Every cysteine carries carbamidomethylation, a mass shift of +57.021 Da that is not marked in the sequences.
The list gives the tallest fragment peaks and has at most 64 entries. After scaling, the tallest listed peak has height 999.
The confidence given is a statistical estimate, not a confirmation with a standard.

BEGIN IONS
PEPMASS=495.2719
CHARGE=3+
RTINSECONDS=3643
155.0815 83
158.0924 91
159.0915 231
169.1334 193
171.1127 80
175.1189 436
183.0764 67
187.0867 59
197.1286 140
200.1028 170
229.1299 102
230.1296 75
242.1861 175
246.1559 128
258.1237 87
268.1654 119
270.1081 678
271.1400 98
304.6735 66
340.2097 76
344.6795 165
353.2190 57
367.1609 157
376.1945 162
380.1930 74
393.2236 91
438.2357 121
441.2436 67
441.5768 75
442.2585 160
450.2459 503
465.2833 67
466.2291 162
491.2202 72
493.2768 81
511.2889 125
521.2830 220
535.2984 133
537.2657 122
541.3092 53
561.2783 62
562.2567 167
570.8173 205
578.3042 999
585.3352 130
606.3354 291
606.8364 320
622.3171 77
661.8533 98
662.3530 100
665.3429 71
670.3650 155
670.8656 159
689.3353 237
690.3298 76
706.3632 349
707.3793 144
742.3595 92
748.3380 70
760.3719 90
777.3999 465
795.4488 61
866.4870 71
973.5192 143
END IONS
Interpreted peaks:
ion	m/z
int(PG)	155.0815
y1-NH3	158.0924
int(PV-CO)	169.1334
int(VA)	171.1127
y1	175.1189
int(PV)	197.1286
int(AQ)	200.1028
y2-NH3	229.1299
b2	242.1861
y2	246.1559
int(PVA)	268.1654
int(PGD)	270.1081
b6²⁺	304.6735
int(PGDP)	367.1609
y3-NH3	376.1945
y3	393.2236
y4	450.2459
int(PGDPV)	466.2291
b5-H2O	493.2768
b5	511.2889
y5	521.2830
int(PGDPVA)	537.2657
y6-NH3	561.2783
y6	578.3042
y7-NH3	689.3353
y7	706.3632
y8-NH3	760.3719
y8	777.3999
y10	973.5192
Candidates, best first:
  LKPGDPVAQGAGFAR: very high
PTMs: none
Monoisotopic mass: 1482.7943 Da
Source protein: M23/M37 peptidase/aminotransferase, class III (SPO0791, Q5LVB1)
Taxon: Ruegeria pomeroyi
Stretches of unproven order: L1-K2, P3-D5

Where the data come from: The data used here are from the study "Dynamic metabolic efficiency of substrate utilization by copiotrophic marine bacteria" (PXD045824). Organisms in this study: Alteromonas macleodii and Ruegeria pomeroyi DSS-3. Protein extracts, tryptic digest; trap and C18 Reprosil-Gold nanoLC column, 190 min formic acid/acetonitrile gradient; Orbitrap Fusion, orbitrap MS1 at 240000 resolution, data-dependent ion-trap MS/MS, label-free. Recorded for this sample: strain: DSS-3; material: cells; medium: glucose + acetate. Digested with trypsin. Spectra from Orbitrap Fusion.